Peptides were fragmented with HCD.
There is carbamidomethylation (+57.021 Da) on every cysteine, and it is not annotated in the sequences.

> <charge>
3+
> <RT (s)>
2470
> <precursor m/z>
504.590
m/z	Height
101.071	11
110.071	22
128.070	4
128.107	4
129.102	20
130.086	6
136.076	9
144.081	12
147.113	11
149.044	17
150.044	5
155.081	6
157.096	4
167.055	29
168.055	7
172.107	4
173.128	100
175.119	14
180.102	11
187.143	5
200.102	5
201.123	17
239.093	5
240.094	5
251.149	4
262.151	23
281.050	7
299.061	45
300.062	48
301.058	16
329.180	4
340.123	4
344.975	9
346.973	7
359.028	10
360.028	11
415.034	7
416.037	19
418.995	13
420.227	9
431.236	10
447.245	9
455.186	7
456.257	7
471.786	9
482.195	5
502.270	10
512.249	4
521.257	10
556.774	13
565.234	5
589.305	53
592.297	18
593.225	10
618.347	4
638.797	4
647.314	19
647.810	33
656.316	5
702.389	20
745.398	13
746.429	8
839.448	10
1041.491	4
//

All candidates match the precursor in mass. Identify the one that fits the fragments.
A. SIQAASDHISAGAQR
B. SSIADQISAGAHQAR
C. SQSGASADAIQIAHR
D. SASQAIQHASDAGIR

Answer A: SIQAASDHISAGAQR. The b and y ion matches total 12 for A, 1 for B, 1 for C and 1 for D.

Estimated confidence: 99%
Ions assigned:
  175.119 y1
  431.236 y4
  502.270 y5
  589.305 y6
  702.389 y7
  839.448 y8
  420.227 y8++
  521.257 y10++
  556.774 y11++
  592.297 y12++
  201.123 b2
  329.180 b3
  512.249 y10-H2O++
  647.314 y13-H2O++
  647.810 y13-NH3++
  173.128 a2
  172.107 internal QA-CO
  200.102 internal QA
  251.149 internal HI
  340.123 internal SDH
  101.071 immonium Q
  110.071 immonium H